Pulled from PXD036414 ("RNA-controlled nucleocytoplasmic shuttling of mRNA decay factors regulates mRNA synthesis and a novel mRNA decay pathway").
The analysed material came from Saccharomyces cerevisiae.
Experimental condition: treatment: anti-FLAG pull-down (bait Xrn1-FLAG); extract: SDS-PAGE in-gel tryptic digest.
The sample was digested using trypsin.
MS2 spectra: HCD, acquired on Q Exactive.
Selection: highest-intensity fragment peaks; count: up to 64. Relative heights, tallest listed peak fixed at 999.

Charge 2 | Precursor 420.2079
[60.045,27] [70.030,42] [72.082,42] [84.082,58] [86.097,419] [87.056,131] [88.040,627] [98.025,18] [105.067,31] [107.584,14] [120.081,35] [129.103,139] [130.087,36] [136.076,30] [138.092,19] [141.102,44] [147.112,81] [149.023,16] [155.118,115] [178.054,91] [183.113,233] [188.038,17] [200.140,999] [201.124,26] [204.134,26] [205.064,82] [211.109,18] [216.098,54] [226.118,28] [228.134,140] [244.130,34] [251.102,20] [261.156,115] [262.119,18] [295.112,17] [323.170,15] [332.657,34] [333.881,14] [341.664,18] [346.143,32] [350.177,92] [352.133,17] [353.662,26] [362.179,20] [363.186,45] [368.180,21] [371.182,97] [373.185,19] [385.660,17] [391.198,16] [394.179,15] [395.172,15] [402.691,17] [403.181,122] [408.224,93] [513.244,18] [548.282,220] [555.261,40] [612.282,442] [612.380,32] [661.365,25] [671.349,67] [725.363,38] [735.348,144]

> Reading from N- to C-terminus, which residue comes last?
Residue: lysine (K).

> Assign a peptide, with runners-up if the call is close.
NLGM(ox)FNK (99%)

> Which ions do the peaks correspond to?
147.112 (y1), 261.156 (y2), 408.224 (y3), 555.261 (y4), 612.282 (y5), 725.363 (y6), 363.186 (y6++), 228.134 (b2), 129.103 (y1-H2O), 130.087 (y1-NH3), 244.130 (y2-NH3), 391.198 (y3-NH3), 548.282 (y5-CH4SO), 661.365 (y6-CH4SO), 211.109 (b2-NH3), 87.056 (a1), 200.140 (a2), 205.064 (internal GM(ox)), 262.119 (internal FN), 295.112 (internal M(ox)F), 352.133 (internal GM(ox)F), 84.082 (imm(K-NH3)), 86.097 (imm(L/I)), 120.081 (imm(F))

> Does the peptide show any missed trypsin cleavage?
No.

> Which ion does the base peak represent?
Ion a2 is the peak at m/z 200.140: the first 2 residues (NL), charge 1+, minus CO.

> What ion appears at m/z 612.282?
You are looking at y5 at m/z 612.282, which corresponds to the last 5 residues (GMFNK), charge 1+.